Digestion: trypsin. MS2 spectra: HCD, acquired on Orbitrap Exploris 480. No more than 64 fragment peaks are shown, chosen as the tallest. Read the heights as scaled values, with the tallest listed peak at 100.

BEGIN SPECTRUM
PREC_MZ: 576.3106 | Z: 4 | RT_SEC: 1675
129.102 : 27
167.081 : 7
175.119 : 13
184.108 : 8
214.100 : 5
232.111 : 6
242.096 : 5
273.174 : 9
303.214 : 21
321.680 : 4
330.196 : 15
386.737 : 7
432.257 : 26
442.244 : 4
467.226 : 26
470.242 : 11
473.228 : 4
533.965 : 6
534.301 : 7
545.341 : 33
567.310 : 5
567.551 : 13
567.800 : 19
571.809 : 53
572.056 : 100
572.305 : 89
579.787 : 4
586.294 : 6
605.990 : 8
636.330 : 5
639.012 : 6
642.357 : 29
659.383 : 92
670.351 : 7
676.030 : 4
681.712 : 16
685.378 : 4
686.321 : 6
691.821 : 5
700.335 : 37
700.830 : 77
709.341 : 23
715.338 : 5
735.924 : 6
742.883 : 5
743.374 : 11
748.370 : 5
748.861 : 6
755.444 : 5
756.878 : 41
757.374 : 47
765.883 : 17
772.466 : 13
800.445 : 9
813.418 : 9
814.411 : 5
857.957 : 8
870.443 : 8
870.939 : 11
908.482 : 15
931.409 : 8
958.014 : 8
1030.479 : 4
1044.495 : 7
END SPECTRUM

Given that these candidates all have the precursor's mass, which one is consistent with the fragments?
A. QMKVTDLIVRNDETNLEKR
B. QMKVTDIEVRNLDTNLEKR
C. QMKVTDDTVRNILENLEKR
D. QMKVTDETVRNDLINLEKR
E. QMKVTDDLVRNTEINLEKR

D - QMKVTDETVRNDLINLEKR. The matched b and y ions number 16 for A, 16 for B, 16 for C, 23 for D and 19 for E.

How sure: 99%
Fragment annotation: [(572.056, "parent-17^4"), (659.383, "y5"), (572.305, "y14^3"), (700.830, "b12-17^2"), (571.809, "parent-18^4"), (757.374, "b13-17^2"), (756.878, "b13-18^2"), (700.335, "b12-18^2"), (545.341, "y4"), (642.357, "y5-17"), (432.257, "y3"), (467.226, "b8^2"), (709.341, "b12^2"), (303.214, "y2"), (765.883, "b13^2"), (681.712, "y17^3"), (908.482, "y15^2"), (330.196, "y5^2"), (175.119, "y1"), (772.466, "y6"), (870.939, "b15-17^2"), (470.242, "b4-17"), (813.418, "b14-18^2"), (800.445, "y13^2"), (273.174, "y4^2"), (870.443, "b15-18^2"), (857.957, "y14^2"), (958.014, "y16^2"), (605.990, "y15^3"), (386.737, "y6^2"), (534.301, "y13^3+i"), (686.321, "b6-17"), (735.924, "y12^2"), (533.965, "y13^3"), (232.111, "a2"), (586.294, "b10-17^2"), (639.012, "y16^3"), (242.096, "b2-18"), (755.444, "y6-17"), (321.680, "y5-17^2"), (473.228, "b12^3")]